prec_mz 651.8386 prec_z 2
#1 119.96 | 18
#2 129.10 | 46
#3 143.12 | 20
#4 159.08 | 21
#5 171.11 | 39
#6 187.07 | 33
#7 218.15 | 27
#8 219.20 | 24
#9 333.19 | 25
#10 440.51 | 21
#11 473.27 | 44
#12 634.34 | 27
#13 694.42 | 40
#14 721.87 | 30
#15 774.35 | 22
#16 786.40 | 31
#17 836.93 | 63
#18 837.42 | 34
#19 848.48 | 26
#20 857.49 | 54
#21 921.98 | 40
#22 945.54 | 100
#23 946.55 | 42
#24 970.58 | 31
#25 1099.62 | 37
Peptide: GEGNPTISTLWK 90%
Modifications: none
Monoisotopic mass: 1301.6616 Da
Mass error: +0.8 ppm
Explained intensity: 33%
Bonds covered: 4 of 11
Protein match: XRE family transcriptional regulator (CPZ25_000605, A0A4P9C5P6)
Position in protein: 43-54
Organism: Eubacterium maltosivorans
Observed mass: 1301.663 Da
Ions assigned: [(945.54, "y8"), (129.10, "y1-H2O"), (473.27, "y8^2"), (187.07, "b2"), (848.48, "y7"), (333.19, "y2"), (159.08, "a2")]

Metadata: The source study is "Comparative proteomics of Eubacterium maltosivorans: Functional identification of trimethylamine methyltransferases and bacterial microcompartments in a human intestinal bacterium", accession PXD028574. This sample is of Eubacterium maltosivorans origin. The sample: material: cells; medium: basal medium with 2.5 g/L peptone and 2.5 g/L yeast extract; time: late exponential phase. The proteins had been digested by trypsin. Setup: Orbitrap Exploris 480, HCD.